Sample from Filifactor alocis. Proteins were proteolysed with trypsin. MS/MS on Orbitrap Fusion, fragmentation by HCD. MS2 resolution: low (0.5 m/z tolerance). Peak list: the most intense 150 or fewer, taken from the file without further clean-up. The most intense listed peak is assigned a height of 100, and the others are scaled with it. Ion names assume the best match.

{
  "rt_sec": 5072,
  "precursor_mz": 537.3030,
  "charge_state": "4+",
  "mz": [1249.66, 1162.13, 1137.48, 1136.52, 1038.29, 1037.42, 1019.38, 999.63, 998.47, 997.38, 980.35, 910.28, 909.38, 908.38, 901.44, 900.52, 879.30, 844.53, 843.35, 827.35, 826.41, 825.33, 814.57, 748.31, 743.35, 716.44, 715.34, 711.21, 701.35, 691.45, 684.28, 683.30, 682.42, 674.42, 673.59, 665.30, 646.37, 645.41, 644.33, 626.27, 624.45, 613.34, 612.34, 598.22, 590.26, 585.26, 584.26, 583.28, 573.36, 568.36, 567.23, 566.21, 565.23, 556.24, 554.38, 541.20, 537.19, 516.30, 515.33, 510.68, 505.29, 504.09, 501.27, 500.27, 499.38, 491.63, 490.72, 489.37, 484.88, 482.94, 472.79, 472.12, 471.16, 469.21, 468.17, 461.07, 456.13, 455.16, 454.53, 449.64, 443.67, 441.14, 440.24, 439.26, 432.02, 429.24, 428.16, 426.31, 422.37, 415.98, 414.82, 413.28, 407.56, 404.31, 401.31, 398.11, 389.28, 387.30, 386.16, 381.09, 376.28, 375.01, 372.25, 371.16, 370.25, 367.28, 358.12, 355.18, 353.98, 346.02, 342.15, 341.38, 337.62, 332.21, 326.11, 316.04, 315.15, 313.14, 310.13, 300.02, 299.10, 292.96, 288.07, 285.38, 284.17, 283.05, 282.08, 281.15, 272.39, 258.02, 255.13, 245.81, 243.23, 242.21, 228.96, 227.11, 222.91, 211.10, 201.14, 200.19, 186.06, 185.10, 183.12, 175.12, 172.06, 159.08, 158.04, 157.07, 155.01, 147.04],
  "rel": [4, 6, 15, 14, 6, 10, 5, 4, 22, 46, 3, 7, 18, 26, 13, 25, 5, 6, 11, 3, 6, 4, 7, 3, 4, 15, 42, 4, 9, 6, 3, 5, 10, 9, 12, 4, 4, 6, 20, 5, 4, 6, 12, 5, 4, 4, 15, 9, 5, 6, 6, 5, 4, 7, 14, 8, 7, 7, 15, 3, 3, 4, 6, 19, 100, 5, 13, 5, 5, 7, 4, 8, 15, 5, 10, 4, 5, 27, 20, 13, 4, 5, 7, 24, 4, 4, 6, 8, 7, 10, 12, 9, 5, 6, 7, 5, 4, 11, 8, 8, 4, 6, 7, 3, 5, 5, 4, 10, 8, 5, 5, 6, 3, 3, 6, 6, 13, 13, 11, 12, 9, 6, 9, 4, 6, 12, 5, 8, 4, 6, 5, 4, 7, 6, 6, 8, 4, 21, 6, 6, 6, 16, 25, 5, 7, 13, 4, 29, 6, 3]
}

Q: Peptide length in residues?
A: The peptide is 20 residues long.

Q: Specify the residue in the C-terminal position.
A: Lysine, written K.

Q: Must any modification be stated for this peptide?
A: No reportable modification.

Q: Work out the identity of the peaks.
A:
- y(1) +K, 147.04
- y(3) +HA, 355.18
- y(4) +I, 468.17
- y(5) +D, 583.28
- y(6) +V, 682.42
- y(8) +PE, 908.38
- y(9) +E, 1037.42
- y(10) +V, 1136.52
- y(11) +I, 1249.66
- b(2) +AI, 185.10
- b(6), 554.38
- b(7) +F, 701.35
- a(2), 157.07
- y(12) 3+ or b(9) 2+, 449.64
- y(8) M+1, 909.38

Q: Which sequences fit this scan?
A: AIIAQGFVPIVEPEVDIHAK - 99%